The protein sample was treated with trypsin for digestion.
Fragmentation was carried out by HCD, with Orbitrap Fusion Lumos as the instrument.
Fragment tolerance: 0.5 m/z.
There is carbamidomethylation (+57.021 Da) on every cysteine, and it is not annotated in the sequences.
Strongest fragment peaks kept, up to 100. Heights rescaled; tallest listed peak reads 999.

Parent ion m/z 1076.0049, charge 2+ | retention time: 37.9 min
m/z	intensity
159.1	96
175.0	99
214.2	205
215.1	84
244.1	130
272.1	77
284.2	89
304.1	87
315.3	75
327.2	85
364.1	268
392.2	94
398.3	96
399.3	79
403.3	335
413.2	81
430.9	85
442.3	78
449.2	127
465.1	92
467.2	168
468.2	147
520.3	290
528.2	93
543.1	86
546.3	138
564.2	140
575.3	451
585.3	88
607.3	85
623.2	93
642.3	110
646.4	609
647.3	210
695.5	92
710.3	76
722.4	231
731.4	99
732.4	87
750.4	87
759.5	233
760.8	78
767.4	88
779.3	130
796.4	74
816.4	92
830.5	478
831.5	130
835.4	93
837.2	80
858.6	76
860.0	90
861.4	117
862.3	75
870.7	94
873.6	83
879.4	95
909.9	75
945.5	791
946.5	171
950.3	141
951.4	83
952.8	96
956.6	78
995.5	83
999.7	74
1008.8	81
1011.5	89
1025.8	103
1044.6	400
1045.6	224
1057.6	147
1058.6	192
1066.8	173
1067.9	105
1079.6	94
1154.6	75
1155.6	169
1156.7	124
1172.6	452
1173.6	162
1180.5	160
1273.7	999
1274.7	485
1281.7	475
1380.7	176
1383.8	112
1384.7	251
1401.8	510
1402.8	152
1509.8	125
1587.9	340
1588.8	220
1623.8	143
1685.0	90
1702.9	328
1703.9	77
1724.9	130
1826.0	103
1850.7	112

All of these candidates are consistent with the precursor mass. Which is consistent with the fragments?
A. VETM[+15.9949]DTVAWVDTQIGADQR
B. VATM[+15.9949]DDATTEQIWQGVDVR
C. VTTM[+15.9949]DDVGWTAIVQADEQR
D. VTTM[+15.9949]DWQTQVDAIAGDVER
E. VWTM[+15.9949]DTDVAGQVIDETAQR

D

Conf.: 99%
Assigned peaks: 159.1 = immonium W, 175.0 = y1, 284.2 = b3-H2O, 304.1 = y2, 403.3 = y3, 449.2 = b4, 546.3 = b5-H2O, 564.2 = b5, 575.3 = y5, 646.4 = y6, 647.3 = y6+i, 722.4 = a6, 750.4 = b6, 759.5 = y7, 830.5 = y8, 831.5 = y8+i, 861.4 = b7-NH3, 862.3 = b7-NH3+i, 945.5 = y9, 946.5 = y9+i, 1044.6 = y10, 1045.6 = y10+i, 1154.6 = y11-H2O, 1155.6 = y11-NH3, 1156.7 = y11-NH3+i, 1172.6 = y11, 1173.6 = y11+i, 1273.7 = y12, 1274.7 = y12+i, 1383.8 = y13-H2O, 1384.7 = y13-NH3, 1401.8 = y13, 1402.8 = y13+i, 1587.9 = y14, 1588.8 = y14+i, 1702.9 = y15, 1703.9 = y15+i